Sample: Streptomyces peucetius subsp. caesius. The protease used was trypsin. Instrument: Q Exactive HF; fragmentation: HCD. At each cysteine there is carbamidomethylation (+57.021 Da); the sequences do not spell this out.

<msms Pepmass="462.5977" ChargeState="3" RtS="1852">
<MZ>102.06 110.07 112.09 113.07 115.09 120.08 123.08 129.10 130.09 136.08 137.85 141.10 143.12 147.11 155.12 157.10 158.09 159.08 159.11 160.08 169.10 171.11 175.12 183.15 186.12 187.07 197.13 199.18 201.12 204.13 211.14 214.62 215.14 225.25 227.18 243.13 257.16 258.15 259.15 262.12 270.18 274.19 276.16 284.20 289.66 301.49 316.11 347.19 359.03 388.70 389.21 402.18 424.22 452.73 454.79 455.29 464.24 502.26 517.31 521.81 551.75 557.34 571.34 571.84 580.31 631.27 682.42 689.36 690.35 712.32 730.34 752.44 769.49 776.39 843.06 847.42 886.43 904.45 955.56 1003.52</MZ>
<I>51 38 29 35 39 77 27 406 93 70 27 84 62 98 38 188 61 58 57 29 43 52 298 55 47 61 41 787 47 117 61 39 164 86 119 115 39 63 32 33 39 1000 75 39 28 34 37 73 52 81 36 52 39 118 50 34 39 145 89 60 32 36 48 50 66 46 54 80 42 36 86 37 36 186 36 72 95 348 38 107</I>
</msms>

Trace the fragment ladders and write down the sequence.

The uncharged mass of the precursor at m/z 462.5977 (3+) is 1384.771 Da.

y ladder, starting at 19.018 for water plus a proton, read from the C-terminus:
y1 175.12: +156.10 = R
y2 274.19: +99.07 = V
y4 517.31: +243.12 = a gap that could be D + K, or G + W, or R + S
y6 689.36: +172.05 = a gap that could be D + G
y7 776.39: +87.03 = S
y8 847.42: +71.03 = A
y9 904.45: +57.03 = G
y10 1003.52: +99.07 = V
Going from the last y ion to the whole peptide (MH+): 382.26 = a gap, not read here

b series, read from the N-terminus, starting from a proton (1.007):
b2 227.18: +226.17 = perhaps L/I + L/I
b3 284.20: +57.02 = G

Given the precursor mass, the b ion at 284.20 and the y ion at 1003.52 break bonds that are 99.07 apart: V

These singly charged ions give only part of the sequence: (226.17 Da)GVVGAS(172.05 Da)(243.12 Da)VR.

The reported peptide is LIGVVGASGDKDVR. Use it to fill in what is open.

226.17: LI, 226.168 by calculation
172.05: GD, 172.048 by calculation
243.12: KD, 243.122 by calculation
The whole peptide comes to 1384.767 Da, against 1384.771 measured.

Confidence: 99%
Fragment assignments: y1 (175.12) | y2 (274.19) | y4 (517.31) | y6 (689.36) | y7 (776.39) | y7^2 (388.70) | y8 (847.42) | y8^2 (424.22) | y9 (904.45) | y9^2 (452.73) | y10 (1003.52) | y10^2 (502.26) | y12^2 (580.31) | b2 (227.18) | b3 (284.20) | y1-NH3 (158.09) | y2-NH3 (257.16) | y9-H2O (886.43) | a2 (199.18) | GV-CO internal (129.10) | IG-CO internal (143.12) | GV internal (157.10) | AS internal (159.08) | IG internal (171.11) | IGV internal (270.18) | imm(R-NH3) (112.09)